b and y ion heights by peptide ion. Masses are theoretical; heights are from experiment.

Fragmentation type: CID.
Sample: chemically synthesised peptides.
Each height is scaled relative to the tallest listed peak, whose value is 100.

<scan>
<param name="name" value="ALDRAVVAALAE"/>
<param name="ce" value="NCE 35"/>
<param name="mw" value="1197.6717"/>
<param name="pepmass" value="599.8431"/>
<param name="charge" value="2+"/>
<mass>185.128 219.098 332.182 403.219 434.256 474.256 490.798 507.783 526.317 573.324 626.362 725.430 796.468 867.505 980.589 1014.558 1051.626</mass>
<rel>1 9 7 7 11 10 56 33 100 6 8 15 12 27 29 2 5</rel>
<ann>"b2" "y2" "y3" "y4" "b9^2" "y5" "b10^2" "y10^2" "b11^2" "y6" "b6" "b7" "b8" "b9" "b10" "y10" "b11"</ann>
</scan>

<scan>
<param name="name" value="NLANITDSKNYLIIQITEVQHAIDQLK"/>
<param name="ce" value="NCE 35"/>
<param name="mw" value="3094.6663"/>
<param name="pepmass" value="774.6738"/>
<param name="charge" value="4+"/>
<mass>299.171 388.255 526.298 545.974 583.668 590.820 616.366 617.807 627.346 641.344 674.349 675.717 687.404 697.886 713.732 730.891 742.373 756.430 761.915 785.441 787.433 818.457 823.783 824.462 829.405 851.462 857.466 874.999 895.160 903.480 908.004 931.541 933.175 946.166 952.521 957.500 958.528 983.861 994.548 1013.073 1023.049 1070.094 1071.543 1234.606 1347.690</mass>
<rel>1 1 3 3 2 2 2 4 2 9 7 2 4 11 3 6 4 11 16 3 2 21 3 2 1 5 5 19 7 2 3 7 8 2 2 100 6 1 2 1 1 3 2 1 1</rel>
<ann>"b3" "y3" "b5" "y14^3" "y15^3" "y10^2" "y5" "b11^2" "b6" "y11^2" "b12^2" "y17^3" "y6" "y12^2" "y18^3" "b13^2" "b7" "y19^3" "y13^2" "y20^3" "b14^2" "y14^2" "y21^3" "y7" "b8" "b15^2" "y22^3" "y15^2" "y23^3" "b24^3" "b16^2" "y16^2" "y24^3" "b25^3" "y8" "b9" "b17^2" "b26^3" "y26^3" "y17^2" "b18^2" "y18^2" "b10" "b11" "b12"</ann>
</scan>

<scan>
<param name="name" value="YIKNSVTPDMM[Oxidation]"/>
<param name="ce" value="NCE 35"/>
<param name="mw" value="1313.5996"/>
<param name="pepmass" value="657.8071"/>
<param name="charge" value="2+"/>
<mass>277.155 297.094 405.250 412.121 452.250 509.173 509.764 519.293 575.284 606.325 610.221 705.393 709.290 796.322 806.441 903.493 910.365 1018.520 1038.459 1149.561</mass>
<rel>5 9 3 4 2 100 15 3 9 2 52 28 4 4 55 2 5 7 15 8</rel>
<ann>"b2" "y2" "b3" "y3" "b8^2" "y4" "b9^2" "b4" "b10^2" "b5" "y5" "b6" "y6" "y7" "b7" "b8" "y8" "b9" "y9" "b10"</ann>
</scan>

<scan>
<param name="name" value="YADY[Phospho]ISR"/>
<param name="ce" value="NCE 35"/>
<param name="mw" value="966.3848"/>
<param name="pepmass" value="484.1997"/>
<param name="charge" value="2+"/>
<mass>175.119 235.108 262.151 350.135 367.149 375.235 402.668 593.164 618.265 706.248 733.292 793.280 804.329</mass>
<rel>2 25 9 7 4 8 7 5 12 3 100 1 19</rel>
<ann>"y1" "b2" "y2" "b3" "y5^2" "y3" "y6^2" "b4" "y4" "b5" "y5" "b6" "y6"</ann>
</scan>

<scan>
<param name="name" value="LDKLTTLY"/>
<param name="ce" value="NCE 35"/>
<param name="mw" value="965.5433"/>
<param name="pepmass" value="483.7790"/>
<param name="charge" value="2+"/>
<mass>182.081 229.118 295.165 357.213 369.723 393.242 396.213 470.297 497.261 571.345 610.345 672.393 738.440 785.477 853.467</mass>
<rel>77 4 19 10 2 100 5 4 1 6 3 14 9 93 3</rel>
<ann>"y1" "b2" "y2" "b3" "y6^2" "b7^2" "y3" "b4" "y4" "b5" "y5" "b6" "y6" "b7" "y7"</ann>
</scan>

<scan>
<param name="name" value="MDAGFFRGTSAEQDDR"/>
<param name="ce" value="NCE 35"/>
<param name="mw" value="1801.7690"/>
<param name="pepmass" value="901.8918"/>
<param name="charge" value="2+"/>
<mass>290.146 533.231 733.311 743.339 778.858 820.343 825.371 978.412 1141.510 1270.552 1513.638 1628.665</mass>
<rel>9 4 1 2 100 2 3 5 1 6 24 8</rel>
<ann>"y2" "y4" "y6" "y13^2" "y14^2" "y7" "b7" "y9" "b11" "b12" "b14" "b15"</ann>
</scan>

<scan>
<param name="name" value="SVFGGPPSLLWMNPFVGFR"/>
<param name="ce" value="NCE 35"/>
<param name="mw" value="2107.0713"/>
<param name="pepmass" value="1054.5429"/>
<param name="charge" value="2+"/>
<mass>322.187 379.209 448.219 478.277 545.272 625.346 633.826 642.325 690.368 722.398 729.357 733.884 782.411 830.937 836.441 842.441 859.448 887.958 955.525 961.493 967.482 1141.604 1153.561 1266.645 1272.645 1379.729 1386.688 1466.761 1483.740 1563.814 1630.809 1660.867 1717.888 1729.877 1774.910 1933.967</mass>
<rel>1 26 2 11 4 15 4 4 5 63 11 4 11 100 46 21 27 27 19 44 49 19 63 41 14 12 23 6 1 6 4 10 9 21 2 6</rel>
<ann>"y2" "y3" "b5" "y4" "b6" "y5" "y10^2" "b7" "y11^2" "y6" "b8" "y12^2" "y13^2" "y14^2" "y7" "b9" "y15^2" "y16^2" "b10" "y17^2" "y8" "b11" "y9" "y10" "b12" "y11" "b13" "y12" "b14" "y13" "b15" "y14" "y15" "b16" "y16" "b18"</ann>
</scan>

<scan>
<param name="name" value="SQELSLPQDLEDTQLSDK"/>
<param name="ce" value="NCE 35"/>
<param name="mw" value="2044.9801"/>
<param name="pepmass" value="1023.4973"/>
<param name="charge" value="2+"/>
<mass>345.140 349.172 458.225 462.256 545.257 590.314 658.341 691.362 694.831 751.373 806.389 851.431 915.952 935.432 998.479 1048.516 1111.563 1163.543 1240.606 1291.601 1355.633 1388.654 1501.738 1588.770 1697.823 1701.854</mass>
<rel>2 2 2 2 3 1 8 4 3 1 6 2 3 7 1 4 1 4 2 1 2 100 9 8 2 2</rel>
<ann>"b3" "y3" "b4" "y4" "b5" "y5" "b6" "y6" "y12^2" "y13^2" "y7" "y15^2" "y16^2" "y8" "b9" "y9" "b10" "y10" "b11" "y11" "b12" "y12" "y13" "y14" "b15" "y15"</ann>
</scan>

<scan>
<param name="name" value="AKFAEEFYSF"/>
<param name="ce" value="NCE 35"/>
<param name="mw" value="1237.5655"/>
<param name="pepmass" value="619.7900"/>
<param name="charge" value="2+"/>
<mass>200.139 253.118 347.208 416.182 418.245 493.735 537.251 547.287 563.250 676.330 692.293 821.335 823.398 892.372 986.462 1039.441 1073.494</mass>
<rel>7 58 4 33 22 4 26 46 39 51 30 16 57 4 100 21 62</rel>
<ann>"b2" "y2" "b3" "y3" "b4" "b8^2" "b9^2" "b5" "y4" "b6" "y5" "y6" "b7" "y7" "b8" "y8" "b9"</ann>
</scan>

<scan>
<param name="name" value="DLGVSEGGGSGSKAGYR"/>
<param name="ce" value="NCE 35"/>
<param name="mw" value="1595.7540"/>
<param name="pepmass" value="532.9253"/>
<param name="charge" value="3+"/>
<mass>229.118 286.140 385.208 470.236 472.240 498.746 563.268 601.283 606.784 656.318 684.829</mass>
<rel>7 8 12 2 1 10 8 2 98 10 100</rel>
<ann>"b2" "b3" "b4" "y10^2" "b5" "y11^2" "y12^2" "b6" "y13^2" "y14^2" "y15^2"</ann>
</scan>